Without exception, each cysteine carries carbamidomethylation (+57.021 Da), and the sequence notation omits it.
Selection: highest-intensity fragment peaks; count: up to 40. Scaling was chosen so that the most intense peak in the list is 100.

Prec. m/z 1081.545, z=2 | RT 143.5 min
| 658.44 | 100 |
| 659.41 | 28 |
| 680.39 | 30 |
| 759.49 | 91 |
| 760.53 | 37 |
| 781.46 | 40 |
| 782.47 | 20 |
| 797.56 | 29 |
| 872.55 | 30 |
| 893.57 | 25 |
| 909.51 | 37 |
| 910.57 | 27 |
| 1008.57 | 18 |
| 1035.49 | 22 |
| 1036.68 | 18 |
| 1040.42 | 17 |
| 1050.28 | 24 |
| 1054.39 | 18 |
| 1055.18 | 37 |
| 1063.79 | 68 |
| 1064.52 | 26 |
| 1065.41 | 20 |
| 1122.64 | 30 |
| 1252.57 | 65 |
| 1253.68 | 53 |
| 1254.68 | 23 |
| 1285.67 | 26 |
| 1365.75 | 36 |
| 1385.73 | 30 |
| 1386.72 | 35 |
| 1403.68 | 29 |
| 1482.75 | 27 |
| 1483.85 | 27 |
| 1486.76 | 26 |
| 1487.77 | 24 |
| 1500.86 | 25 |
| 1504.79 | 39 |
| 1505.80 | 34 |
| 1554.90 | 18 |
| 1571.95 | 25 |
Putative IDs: {"ATYAAIANTYSYLTPDLWK": "99%"}
Chemical formula: C102H148N22O30
Matched intensity: 52%
Bonds covered: 9 of 18
Neutral mass: 2161.075 Da
Residues whose order the peaks leave open: A1-I6, P15-K19
Marked peaks:
658.44  y5
659.41  y5 isotope
759.49  y6
760.53  y6 isotope
872.55  y7
1035.49  y8
1036.68  y8 isotope
1040.42  b10
1122.64  y9
1285.67  y10
1385.73  b13-H2O
1386.72  y11
1403.68  b13
1482.75  y12-H2O
1483.85  y12-NH3
1486.76  b14-H2O
1500.86  y12
1504.79  b14
1505.80  b14 isotope
1571.95  y13

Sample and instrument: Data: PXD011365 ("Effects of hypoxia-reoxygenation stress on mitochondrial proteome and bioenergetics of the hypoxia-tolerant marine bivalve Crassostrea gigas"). Origin (species): Magallana gigas. Recorded for this sample: material: gill mitochondria; extract: phosphoprotein-enriched mitochondrial proteins. Digestion: trypsin. Fragmentation was carried out by CID. MS2 resolution: low (0.5 m/z tolerance).